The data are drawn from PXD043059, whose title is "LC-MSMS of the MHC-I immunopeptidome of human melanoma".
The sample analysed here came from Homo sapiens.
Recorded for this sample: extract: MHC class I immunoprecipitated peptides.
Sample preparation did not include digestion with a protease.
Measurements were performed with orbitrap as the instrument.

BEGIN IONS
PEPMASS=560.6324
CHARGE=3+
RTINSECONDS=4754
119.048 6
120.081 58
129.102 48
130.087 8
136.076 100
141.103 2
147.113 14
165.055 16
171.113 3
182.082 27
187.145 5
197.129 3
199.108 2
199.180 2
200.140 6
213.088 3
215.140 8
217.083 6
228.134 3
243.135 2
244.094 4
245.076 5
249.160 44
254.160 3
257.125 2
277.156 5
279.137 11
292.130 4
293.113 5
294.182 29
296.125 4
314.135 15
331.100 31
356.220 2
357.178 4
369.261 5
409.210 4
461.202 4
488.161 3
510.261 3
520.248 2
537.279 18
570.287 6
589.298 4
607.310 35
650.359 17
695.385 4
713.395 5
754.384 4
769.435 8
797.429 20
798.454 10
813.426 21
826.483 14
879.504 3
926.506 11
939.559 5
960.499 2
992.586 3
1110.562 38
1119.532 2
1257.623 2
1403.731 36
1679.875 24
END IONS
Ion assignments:
ion	m/z
y1	147.113
y2	294.182
y3	409.210
y4	510.261
y5	607.310
y6	754.384
y12	1403.731
b2	277.156
b7	813.426
b8	926.506
y1-H2O	129.102
y1-NH3	130.087
y5-H2O	589.298
a2	249.160
precursor	1679.875
internal PT-CO	171.113
internal PT	199.108
internal PD	213.088
internal TD	217.083
internal PR	254.160
internal PTD-H2O	296.125
internal PTD	314.135
internal FPTD	461.202
internal PRAPD	537.279
immonium F	120.081
immonium Y	136.076
Possible sequences:
#1 IYPRAPDLFPTDFK: 99%
Elemental formula: C81H118N18O21 | Theoretical neutral mass: 1678.8719 Da | Error: +2.1 ppm | Protein: Transcription initiation factor IIB (GTF2B, Q00403) | Residues: 292-305 | Organism: Homo sapiens | Observed mass: 1678.875 Da | Residues whose order the peaks leave open: I1-Y2, P3-D7